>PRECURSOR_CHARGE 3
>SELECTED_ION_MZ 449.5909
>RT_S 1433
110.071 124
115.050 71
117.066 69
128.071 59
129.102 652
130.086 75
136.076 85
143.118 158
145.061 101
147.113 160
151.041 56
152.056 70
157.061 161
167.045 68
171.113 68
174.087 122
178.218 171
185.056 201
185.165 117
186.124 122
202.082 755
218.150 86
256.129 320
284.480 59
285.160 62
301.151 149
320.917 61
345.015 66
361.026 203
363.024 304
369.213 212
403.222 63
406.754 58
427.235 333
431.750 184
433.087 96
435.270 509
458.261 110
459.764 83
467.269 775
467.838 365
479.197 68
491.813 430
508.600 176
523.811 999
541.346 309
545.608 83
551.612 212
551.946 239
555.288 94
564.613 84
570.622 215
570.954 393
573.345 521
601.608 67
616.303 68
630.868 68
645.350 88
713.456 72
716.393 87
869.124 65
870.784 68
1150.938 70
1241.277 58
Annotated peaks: [(147.11, "y(1) +K"), (218.15, "y(2) +A"), (431.75, "y(8)²⁺"), (467.27, "y(9)²⁺ +A"), (523.81, "y(10)²⁺ +L"), (573.35, "y(11)²⁺ +V"), (202.08, "b(2) +SN"), (301.15, "b(3) +V"), (129.10, "y(1)-H2O"), (130.09, "y(1)-NH3"), (435.27, "y(9)-CH4SO²⁺"), (491.81, "y(10)-CH4SO²⁺"), (541.35, "y(11)-CH4SO²⁺"), (185.06, "b(2)-NH3"), (174.09, "a(2)")]
Leading candidate: SNVLAAM[Oxidation]RKAAAK
Probability correct: 99%
Precursor error: +0.6 ppm
Bonds covered: 6 of 12
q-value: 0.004
Source protein: Large ribosomal subunit protein eL36 (RPL36, Q9Y3U8)
Position in protein: 91-103
Residues the ladder does not order: S1-N2, A6-A11

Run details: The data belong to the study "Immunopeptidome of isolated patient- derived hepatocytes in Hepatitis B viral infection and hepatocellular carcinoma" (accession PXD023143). Species sampled: Homo sapiens. Sample conditions: extract: HLA-I bound peptides (immunoprecipitation). The workflow contained no protease digestion step. Measured on Orbitrap Fusion Lumos (HCD).